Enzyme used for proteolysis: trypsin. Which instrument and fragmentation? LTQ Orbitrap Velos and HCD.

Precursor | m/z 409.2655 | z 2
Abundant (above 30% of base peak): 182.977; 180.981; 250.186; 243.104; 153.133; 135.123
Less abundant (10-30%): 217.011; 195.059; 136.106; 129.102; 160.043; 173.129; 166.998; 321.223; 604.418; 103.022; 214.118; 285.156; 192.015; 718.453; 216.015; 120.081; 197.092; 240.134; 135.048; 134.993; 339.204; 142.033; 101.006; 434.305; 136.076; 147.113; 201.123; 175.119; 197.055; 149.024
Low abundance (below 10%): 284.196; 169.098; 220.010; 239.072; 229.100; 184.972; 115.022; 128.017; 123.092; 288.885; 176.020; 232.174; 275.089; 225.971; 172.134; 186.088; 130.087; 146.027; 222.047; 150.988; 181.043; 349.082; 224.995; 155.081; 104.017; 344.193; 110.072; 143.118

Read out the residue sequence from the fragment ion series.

Precursor: m/z 409.2655; charge: 2+; neutral mass: 816.516 Da.

y ions, from the C-terminus, starting at water plus a proton (19.018):
y1 153.133: +134.115 = K(+6.02)
y2 250.186: +97.053 = P
y3 321.223: +71.037 = A
y4 434.305: +113.082 = L/I
y6 604.418: +170.113 = a mass that would fit A + V, or G + L/I
y7 718.453: +114.035 = N
Gap between the last y ion and the whole peptide (MH+): 99.07 = V

In the b series, reading runs from the N-terminus and begins at a proton (1.007):
b2 214.118: +213.111 = a mass that would fit G + R, or N + V
b3 285.156: +71.038 = A

Given the precursor mass, the b ion at 285.156 and the y ion at 434.305 break bonds that are 99.07 apart: V

The sequence assigned to this spectrum is VNAVIAPK[+6.0201], and its computed mass is 816.516 Da. Caveat: nothing in these steps tells L from I.

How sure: high
Annotated peaks: y2+ = 250.186 | y1+ = 153.133 | y1-H2O+ = 135.123 | y1-NH3+ = 136.106 | y3+ = 321.223 | y6+ = 604.418 | b2+ = 214.118 | b3+ = 285.156 | y7+ = 718.453 | b2-NH3+ = 197.092 | y4+ = 434.305 | internal AVI = 284.196 | y2-H2O+ = 232.174